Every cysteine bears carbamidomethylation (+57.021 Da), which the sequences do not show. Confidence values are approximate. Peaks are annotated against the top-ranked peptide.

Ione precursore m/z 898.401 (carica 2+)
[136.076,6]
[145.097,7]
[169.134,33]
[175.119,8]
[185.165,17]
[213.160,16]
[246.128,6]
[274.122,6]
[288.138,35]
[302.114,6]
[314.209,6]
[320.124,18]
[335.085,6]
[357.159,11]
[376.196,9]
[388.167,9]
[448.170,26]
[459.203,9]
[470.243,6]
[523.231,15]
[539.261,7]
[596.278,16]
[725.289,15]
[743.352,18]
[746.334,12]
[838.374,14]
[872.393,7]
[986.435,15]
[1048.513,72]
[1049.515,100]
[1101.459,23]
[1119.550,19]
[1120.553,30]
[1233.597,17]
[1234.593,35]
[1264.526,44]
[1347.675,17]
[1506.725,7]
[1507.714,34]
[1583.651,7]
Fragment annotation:
y1 +R	175.119
y3 +SN	376.196
y4 +Y	539.261
y5 +G	596.278
y6 +F	743.352
y7 +E	872.393
y8 +N	986.435
y9 +D	1101.459
y10 +Y	1264.526
y12 +TW(+31.99)	1583.651
b2 +LV	213.160
b3 +T	314.209
a2	185.165
imm(Y)	136.076
Likeliest peptide: LVTW(+31.99)YDNEFGYSNR [90%]
PTMs: dioxidation on W4; Theoretical neutral mass: 1794.7849 Da; Matched intensity: 26%; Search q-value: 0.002; From protein: Glyceraldehyde-3-phosphate dehydrogenase (gapdh, Q5XJ10); Position in protein: 308-321; Precursor neutral mass: 1794.787 Da; Residues whose order the peaks leave open: L1-V2, S12-N13

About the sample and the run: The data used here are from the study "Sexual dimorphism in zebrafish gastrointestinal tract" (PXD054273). The sample under study is from Danio rerio. The sample: material: gastrointestinal tract. Proteins were digested with trypsin. Acquired on Q Exactive HF with HCD.